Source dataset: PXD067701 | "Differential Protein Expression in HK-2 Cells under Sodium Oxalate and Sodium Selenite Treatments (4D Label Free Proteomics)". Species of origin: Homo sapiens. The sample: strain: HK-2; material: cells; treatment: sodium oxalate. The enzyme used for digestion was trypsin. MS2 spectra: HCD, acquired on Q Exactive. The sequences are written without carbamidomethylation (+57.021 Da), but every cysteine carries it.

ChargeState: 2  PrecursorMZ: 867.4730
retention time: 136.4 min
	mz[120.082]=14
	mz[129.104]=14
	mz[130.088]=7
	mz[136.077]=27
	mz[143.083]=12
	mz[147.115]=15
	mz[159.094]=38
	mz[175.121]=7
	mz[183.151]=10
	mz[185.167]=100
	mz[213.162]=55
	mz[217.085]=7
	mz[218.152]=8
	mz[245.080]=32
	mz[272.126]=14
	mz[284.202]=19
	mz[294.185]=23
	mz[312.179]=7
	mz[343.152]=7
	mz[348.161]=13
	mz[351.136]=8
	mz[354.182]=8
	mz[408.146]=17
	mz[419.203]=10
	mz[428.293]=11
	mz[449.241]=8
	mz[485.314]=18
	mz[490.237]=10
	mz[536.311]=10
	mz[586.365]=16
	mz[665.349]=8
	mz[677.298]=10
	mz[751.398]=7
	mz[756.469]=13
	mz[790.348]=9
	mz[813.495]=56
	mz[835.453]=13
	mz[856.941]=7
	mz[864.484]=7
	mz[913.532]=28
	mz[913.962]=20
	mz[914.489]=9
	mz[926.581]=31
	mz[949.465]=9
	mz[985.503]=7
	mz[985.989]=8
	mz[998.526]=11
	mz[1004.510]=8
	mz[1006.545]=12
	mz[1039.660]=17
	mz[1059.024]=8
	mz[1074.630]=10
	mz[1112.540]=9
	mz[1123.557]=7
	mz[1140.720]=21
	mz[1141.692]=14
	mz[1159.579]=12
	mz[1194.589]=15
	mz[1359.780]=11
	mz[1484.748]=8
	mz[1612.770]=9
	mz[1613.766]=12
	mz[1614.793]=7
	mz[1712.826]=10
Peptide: DEYWTLIGGITGPIAK 99%
Modifications: none
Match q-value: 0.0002
Protein's organism: Homo sapiens
Precursor neutral mass: 1732.931 Da
Cleavage: one end was not made by the enzyme
Marked peaks:
	mz[120.082]=14 [none]
	mz[129.104]=14 [y1-H2O]
	mz[130.088]=7 [y1-NH3]
	mz[136.077]=27 [imm(Y)]
	mz[143.083]=12 [none]
	mz[147.115]=15 [y1]
	mz[159.094]=38 [imm(W)]
	mz[175.121]=7 [none]
	mz[183.151]=10 [none]
	mz[185.167]=100 [none]
	mz[213.162]=55 [none]
	mz[217.085]=7 [a2]
	mz[218.152]=8 [y2]
	mz[245.080]=32 [b2]
	mz[272.126]=14 [none]
	mz[284.202]=19 [int(LIG)]
	mz[294.185]=23 [none]
	mz[312.179]=7 [none]
	mz[343.152]=7 [none]
	mz[348.161]=13 [none]
	mz[351.136]=8 [none]
	mz[354.182]=8 [none]
	mz[408.146]=17 [b3]
	mz[419.203]=10 [none]
	mz[428.293]=11 [y4]
	mz[449.241]=8 [none]
	mz[485.314]=18 [y5]
	mz[490.237]=10 [none]
	mz[536.311]=10 [none]
	mz[586.365]=16 [y6]
	mz[665.349]=8 [none]
	mz[677.298]=10 [none]
	mz[751.398]=7 [none]
	mz[756.469]=13 [y8]
	mz[790.348]=9 [b6-H2O]
	mz[813.495]=56 [y9]
	mz[835.453]=13 [none]
	mz[856.941]=7 [none]
	mz[864.484]=7 [none]
	mz[913.532]=28 [none]
	mz[913.962]=20 [none]
	mz[914.489]=9 [none]
	mz[926.581]=31 [y10]
	mz[949.465]=9 [none]
	mz[985.503]=7 [none]
	mz[985.989]=8 [none]
	mz[998.526]=11 [none]
	mz[1004.510]=8 [none]
	mz[1006.545]=12 [none]
	mz[1039.660]=17 [y11]
	mz[1059.024]=8 [none]
	mz[1074.630]=10 [none]
	mz[1112.540]=9 [none]
	mz[1123.557]=7 [none]
	mz[1140.720]=21 [y12]
	mz[1141.692]=14 [none]
	mz[1159.579]=12 [none]
	mz[1194.589]=15 [none]
	mz[1359.780]=11 [none]
	mz[1484.748]=8 [none]
	mz[1612.770]=9 [none]
	mz[1613.766]=12 [none]
	mz[1614.793]=7 [none]
	mz[1712.826]=10 [none]